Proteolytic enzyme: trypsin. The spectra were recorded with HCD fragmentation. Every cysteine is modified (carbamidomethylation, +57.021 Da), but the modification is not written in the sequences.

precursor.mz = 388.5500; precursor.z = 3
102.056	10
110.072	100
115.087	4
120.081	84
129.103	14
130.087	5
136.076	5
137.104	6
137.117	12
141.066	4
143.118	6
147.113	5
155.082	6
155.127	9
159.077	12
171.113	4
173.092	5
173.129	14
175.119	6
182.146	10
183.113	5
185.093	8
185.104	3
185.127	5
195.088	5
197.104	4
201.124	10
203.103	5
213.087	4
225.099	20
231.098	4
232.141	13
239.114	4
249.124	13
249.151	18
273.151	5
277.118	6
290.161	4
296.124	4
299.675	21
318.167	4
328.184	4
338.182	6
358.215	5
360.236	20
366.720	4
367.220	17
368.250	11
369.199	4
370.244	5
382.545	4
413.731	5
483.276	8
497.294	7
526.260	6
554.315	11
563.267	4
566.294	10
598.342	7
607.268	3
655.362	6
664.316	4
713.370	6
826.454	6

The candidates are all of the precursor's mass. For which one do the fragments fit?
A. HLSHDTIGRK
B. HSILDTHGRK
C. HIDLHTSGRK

Option B.

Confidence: firm, 99%
Matched peaks: Imm-H = 110.072 | y5++ = 299.675 | b2+ = 225.099 | y3+ = 360.236 | y4++ = 249.151 | y1-H2O+ = 129.103 | b5+ = 566.294 | y5+ = 598.342 | y4+ = 497.294 | y6+ = 713.370 | y7+ = 826.454 | b3+ = 338.182 | y1+ = 147.113 | y1-NH3+ = 130.087 | y7++ = 413.731 | a2+ = 197.104 | prec-H2O+++ = 382.545